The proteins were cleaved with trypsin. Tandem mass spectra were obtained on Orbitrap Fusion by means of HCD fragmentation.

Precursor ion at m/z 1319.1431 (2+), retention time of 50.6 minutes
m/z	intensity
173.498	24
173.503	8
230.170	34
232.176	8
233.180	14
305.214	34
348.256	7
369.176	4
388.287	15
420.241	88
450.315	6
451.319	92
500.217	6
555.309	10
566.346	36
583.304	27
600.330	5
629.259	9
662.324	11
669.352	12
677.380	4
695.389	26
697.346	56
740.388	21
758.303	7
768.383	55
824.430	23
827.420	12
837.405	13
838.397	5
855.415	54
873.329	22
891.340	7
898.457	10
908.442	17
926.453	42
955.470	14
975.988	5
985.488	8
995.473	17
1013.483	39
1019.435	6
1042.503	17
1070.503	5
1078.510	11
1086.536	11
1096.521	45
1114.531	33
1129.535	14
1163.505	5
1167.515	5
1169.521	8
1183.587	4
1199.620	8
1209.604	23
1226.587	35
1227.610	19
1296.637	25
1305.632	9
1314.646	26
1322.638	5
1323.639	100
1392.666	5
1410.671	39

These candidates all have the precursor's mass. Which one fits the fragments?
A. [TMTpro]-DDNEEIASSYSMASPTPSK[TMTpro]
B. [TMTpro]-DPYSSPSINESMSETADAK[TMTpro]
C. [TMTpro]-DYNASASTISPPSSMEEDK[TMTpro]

C fits best. Looking at matched b and y ions, we get 2 for A, 2 for B and 21 for C.

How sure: 99%
Assignments:
305.214  cleaved tag
369.176  internal-SPPS
420.241  b(1)
451.319  y(1)
500.217  internal-PPSSM
555.309  a(2)
566.346  y(2)
583.304  b(2)
629.259  internal-PPSSME
662.324  y(9)++
669.352  a(3)
677.380  y(3)-H2O
695.389  y(3)
697.346  b(3)
740.388  a(4)
768.383  b(4)
824.430  y(4)
827.420  a(5)
837.405  b(5)-H2O
855.415  b(5)
898.457  a(6)
908.442  b(6)-H2O
926.453  b(6)
955.470  y(5)
985.488  a(7)
995.473  b(7)-H2O
1013.483  b(7)
1042.503  y(6)
1086.536  a(8)
1096.521  b(8)-H2O
1114.531  b(8)
1129.535  y(7)
1199.620  a(9)
1209.604  b(9)-H2O
1226.587  y(8)
1227.610  b(9)
1296.637  b(10)-H2O
1305.632  y(9)-H2O
1314.646  b(10)
1323.639  y(9)
1392.666  y(10)-H2O
1410.671  y(10)